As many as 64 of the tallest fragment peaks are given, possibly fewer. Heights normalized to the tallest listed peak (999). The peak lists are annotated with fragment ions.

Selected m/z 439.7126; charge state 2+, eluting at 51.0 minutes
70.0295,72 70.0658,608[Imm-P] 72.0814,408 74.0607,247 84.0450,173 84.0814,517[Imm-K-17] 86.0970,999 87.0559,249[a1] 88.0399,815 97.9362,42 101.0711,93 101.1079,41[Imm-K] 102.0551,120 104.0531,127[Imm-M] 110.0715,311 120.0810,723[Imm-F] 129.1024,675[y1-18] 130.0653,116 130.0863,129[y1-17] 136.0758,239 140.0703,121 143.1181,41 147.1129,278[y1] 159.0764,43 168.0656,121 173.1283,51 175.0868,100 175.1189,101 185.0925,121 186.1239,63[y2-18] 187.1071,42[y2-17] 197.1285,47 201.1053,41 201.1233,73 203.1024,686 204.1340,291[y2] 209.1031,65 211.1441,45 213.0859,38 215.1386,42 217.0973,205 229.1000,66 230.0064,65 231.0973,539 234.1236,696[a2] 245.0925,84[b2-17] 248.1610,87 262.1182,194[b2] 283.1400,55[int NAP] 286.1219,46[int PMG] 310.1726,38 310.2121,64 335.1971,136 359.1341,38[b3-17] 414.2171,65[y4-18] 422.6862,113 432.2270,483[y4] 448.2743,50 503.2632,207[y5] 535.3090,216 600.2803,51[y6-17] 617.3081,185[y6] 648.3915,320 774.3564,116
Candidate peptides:
- NFNAPMGK, secure
Calculated monoisotopic mass: 877.4116 Da
Mass error: -1.1 ppm
Explained intensity: 44%
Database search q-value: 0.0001
Protein: Succinyl-CoA:3-ketoacid-coenzyme A transferase (NEMVEDRAFT_v1g180278, A7RNT1)
Position in protein: 229-236
Protein's organism: Nematostella vectensis
Neutral mass: 877.411 Da
Order taken from the database: N1-F2, P5-M6

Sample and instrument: Sample origin: Nematostella vectensis. Digestion: trypsin. Acquisition details: instrument Q Exactive, fragmentation HCD.